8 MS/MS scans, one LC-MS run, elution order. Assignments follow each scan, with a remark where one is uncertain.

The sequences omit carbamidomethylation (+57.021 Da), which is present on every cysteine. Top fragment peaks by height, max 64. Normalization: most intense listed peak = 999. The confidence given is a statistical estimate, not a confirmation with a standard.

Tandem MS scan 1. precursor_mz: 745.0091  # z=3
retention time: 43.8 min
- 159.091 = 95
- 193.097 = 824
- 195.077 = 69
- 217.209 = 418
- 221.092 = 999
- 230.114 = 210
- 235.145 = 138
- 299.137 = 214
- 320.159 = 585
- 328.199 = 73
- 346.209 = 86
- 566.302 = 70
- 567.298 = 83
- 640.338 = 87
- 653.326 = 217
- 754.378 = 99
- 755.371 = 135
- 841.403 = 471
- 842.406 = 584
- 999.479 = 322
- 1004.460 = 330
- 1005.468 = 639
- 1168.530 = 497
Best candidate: TQSAWNSDSEKPFDDHLQK [60%]
Peaks accounted for: 640.338 (y5), 755.371 (y6), 999.479 (y8), 230.114 (b2), 299.137 (b3-H2O), 159.091 (Imm-W)
Probable second peptide in the scan: GYVYYSTSGYQAK/2 at m/z 743.85, with 221.092 (b2), 320.159 (b3), 346.209 (y3), 653.326 (y6), 754.378 (y7), 841.403 (y8)

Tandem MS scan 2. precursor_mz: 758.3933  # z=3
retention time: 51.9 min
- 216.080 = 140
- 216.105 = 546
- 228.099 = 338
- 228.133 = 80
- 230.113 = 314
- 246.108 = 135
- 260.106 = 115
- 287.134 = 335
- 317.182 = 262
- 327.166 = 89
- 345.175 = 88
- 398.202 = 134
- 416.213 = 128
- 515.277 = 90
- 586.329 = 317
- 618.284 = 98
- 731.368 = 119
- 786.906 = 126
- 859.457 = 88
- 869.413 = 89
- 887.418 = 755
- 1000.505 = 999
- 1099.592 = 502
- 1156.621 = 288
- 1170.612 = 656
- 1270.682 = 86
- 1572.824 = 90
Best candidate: TQGMAVITSNNPSLKLNQNDK [90%]
Modified residues: none | Precursor mass error: +4.4 ppm | Cleavages seen: 8 of 20
Peaks accounted for: 618.284 (y5), 731.368 (y6), 859.457 (y7), 1156.621 (y10), 1270.682 (y11), 1572.824 (y14), 786.906 (y14²⁺), 230.113 (b2), 287.134 (b3), 260.106 (int. GMA), 416.213 (int. ITSN)

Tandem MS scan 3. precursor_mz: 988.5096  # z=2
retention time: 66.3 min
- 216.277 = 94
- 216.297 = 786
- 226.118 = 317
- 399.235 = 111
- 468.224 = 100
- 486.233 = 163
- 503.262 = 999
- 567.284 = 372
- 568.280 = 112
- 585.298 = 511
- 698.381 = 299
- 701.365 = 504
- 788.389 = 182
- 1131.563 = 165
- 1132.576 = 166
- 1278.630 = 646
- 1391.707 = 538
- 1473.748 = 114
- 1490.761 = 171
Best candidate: ADGNKVIFTLESPTPQMK [90%]
Modified residues: none | Precursor mass error: -1.9 ppm | Cleavages seen: 7 of 17
Peaks accounted for: 503.262 (y4), 701.365 (y6), 788.389 (y7), 1131.563 (y10), 1278.630 (y11), 1391.707 (y12), 1490.761 (y13), 486.233 (b5), 585.298 (b6), 698.381 (b7), 1473.748 (b14), 468.224 (b5-H2O), 567.284 (b6-H2O), 568.280 (b6-NH3), 226.118 (int. PQ), 399.235 (int. GNKV), 1132.576 (y10 13C)

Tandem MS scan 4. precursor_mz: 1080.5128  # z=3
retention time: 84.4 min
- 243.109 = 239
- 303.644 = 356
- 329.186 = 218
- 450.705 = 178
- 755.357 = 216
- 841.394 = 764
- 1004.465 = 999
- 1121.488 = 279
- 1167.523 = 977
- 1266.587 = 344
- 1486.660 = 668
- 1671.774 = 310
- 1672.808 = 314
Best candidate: TLLNQDSQVGFSYDGKGYVYYSTSGYQAK [60%]
Peaks accounted for: 841.394 (y8), 1004.465 (y9), 1167.523 (y10), 1266.587 (y11), 1486.660 (y13), 1671.774 (y15), 329.186 (y3-NH3), 755.357 (b7-NH3)

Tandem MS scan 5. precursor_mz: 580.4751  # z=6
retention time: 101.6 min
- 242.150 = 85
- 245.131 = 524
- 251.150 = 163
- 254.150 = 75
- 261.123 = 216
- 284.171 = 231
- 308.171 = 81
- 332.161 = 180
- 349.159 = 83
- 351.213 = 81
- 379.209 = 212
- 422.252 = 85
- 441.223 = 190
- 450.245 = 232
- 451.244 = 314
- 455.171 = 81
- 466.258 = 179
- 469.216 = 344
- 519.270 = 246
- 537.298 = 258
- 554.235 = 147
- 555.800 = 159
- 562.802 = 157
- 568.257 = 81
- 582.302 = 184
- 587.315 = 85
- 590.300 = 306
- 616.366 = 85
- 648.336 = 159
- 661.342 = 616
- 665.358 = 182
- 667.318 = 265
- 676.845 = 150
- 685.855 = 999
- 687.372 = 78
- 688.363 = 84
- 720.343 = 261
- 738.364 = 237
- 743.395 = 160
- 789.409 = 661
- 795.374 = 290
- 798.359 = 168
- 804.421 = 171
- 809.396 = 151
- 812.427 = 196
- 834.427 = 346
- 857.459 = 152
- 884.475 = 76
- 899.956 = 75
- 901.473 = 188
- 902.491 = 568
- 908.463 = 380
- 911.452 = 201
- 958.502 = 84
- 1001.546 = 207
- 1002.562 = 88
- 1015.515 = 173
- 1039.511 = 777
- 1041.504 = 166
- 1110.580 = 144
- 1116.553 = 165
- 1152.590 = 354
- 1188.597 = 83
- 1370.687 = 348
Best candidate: LMVDMAHIAGLVAAGLHPNPVPYAHITTTTTHK [90%]
Modified residues: none | Precursor mass error: +0.2 ppm | Cleavages seen: 12 of 32
Peaks accounted for: 284.171 (y2), 587.315 (y5), 688.363 (y6), 789.409 (y7), 902.491 (y8), 1110.580 (y10), 555.800 (y10²⁺), 1370.687 (y12), 685.855 (y12²⁺), 245.131 (b2), 798.359 (b7), 911.452 (b8), 1039.511 (b10), 1152.590 (b11), 884.475 (y8-H2O), 676.845 (y12-H2O²⁺), 441.223 (b4-H2O), 242.150 (int. IAG), 308.171 (int. GLH), 332.161 (int. PYA), 349.159 (int. HPN), 379.209 (int. HIAG), 455.171 (int. DMAH), 469.216 (int. PYAH), 582.302 (int. PYAHI)

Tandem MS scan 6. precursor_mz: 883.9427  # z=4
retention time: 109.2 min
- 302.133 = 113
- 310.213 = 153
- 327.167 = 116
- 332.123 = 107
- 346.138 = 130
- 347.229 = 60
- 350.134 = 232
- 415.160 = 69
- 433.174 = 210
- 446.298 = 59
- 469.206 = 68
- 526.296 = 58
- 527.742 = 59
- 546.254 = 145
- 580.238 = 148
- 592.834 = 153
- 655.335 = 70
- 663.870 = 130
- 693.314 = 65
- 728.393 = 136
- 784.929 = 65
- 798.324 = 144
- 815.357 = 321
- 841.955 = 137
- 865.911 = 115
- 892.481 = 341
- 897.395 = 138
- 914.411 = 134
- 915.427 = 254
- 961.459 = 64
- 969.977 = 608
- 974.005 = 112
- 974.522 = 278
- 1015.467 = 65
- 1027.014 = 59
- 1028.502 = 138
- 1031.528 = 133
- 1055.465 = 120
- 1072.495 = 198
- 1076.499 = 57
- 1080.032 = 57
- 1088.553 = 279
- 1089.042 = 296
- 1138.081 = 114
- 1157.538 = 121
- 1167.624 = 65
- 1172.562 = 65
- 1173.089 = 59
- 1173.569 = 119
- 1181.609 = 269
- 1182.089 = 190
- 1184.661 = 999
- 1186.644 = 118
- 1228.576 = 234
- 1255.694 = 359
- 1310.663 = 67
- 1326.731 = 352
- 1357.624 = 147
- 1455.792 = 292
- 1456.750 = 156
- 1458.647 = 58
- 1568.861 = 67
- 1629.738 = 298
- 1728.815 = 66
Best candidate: ITDANGNEVTGVSVDNYTNLEAAPQEIRDVLSK [99%]
Modified residues: none | Precursor mass error: +2.5 ppm | Cleavages seen: 17 of 32
Peaks accounted for: 347.229 (y3), 446.298 (y4), 1184.661 (y10), 592.834 (y10²⁺), 1255.694 (y11), 1326.731 (y12), 663.870 (y12²⁺), 1455.792 (y13), 728.393 (y13²⁺), 1568.861 (y14), 784.929 (y14²⁺), 841.955 (y15²⁺), 892.481 (y16²⁺), 974.005 (y17²⁺), 1088.553 (y19²⁺), 1138.081 (y20²⁺), 1181.609 (y21²⁺), 815.357 (b8), 914.411 (b9), 1015.467 (b10), 1072.495 (b11), 1167.624 (y10-NH3), 1080.032 (y19-NH3²⁺), 1173.089 (y21-NH3²⁺), 798.324 (b8-NH3), 897.395 (b9-NH3), 1055.465 (b11-NH3), 302.133 (int. SVD), 415.160 (int. NGNE)

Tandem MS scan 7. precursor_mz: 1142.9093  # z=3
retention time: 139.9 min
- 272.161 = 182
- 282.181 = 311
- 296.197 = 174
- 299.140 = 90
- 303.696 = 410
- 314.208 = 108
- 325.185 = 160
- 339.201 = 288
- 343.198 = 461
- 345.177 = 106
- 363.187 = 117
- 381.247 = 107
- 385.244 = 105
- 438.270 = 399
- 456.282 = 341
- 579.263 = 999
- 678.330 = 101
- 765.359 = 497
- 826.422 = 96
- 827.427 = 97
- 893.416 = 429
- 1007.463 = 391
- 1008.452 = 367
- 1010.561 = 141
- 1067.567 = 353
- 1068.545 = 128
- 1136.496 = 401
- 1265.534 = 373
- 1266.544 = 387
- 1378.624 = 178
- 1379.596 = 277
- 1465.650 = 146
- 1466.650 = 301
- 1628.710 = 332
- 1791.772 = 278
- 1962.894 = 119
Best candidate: ITVAAPIAVTGESALAGIYYSLEENGASVSEESK [90%]
Modified residues: none | Precursor mass error: -0.8 ppm | Cleavages seen: 15 of 33
Peaks accounted for: 363.187 (y3), 579.263 (y5), 678.330 (y6), 765.359 (y7), 893.416 (y9), 1007.463 (y10), 1136.496 (y11), 1265.534 (y12), 1378.624 (y13), 1465.650 (y14), 1628.710 (y15), 1791.772 (y16), 314.208 (b3), 385.244 (b4), 456.282 (b5), 345.177 (y3-H2O), 1008.452 (y19-NH3²⁺), 296.197 (b3-H2O), 438.270 (b5-H2O), 272.161 (int. TVA), 282.181 (int. API), 339.201 (int. VAAP), 343.198 (int. TVAA), 381.247 (int. PIAV), 1266.544 (y12 13C)

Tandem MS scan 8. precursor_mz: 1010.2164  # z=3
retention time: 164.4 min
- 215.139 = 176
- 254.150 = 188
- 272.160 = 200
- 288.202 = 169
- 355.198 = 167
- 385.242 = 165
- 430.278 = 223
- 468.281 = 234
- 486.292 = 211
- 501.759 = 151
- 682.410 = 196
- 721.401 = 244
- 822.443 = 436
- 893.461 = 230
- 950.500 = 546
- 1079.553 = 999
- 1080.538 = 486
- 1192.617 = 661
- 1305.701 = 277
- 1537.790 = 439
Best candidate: ASLITPVPGGVGPMTITMLLEQTYQAALR [90%]
Modified residues: none | Precursor mass error: +4.5 ppm | Cleavages seen: 13 of 28
Peaks accounted for: 288.202 (y2), 430.278 (y4), 721.401 (y6), 822.443 (y7), 950.500 (y8), 1079.553 (y9), 1192.617 (y10), 1305.701 (y11), 1537.790 (y13), 272.160 (b3), 385.242 (b4), 486.292 (b5), 682.410 (b7), 254.150 (b3-H2O), 468.281 (b5-H2O), 215.139 (int. IT)

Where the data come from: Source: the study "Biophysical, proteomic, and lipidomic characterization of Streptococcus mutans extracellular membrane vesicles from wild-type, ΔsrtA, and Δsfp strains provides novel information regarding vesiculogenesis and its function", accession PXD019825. Source organism: Streptococcus mutans serotype C. Bligh and Dyer protein extraction, trypsin/Lys-C digestion, nanoLC on C18 with a 260 min gradient, Q Exactive HF Orbitrap, label-free, data-dependent acquisition. Experimental condition: material: cytoplasmic membrane; medium: Terleckyj defined medium; genotype: srtA deletion. Digestion enzyme: trypsin. The experiment used Q Exactive HF as its mass spectrometer.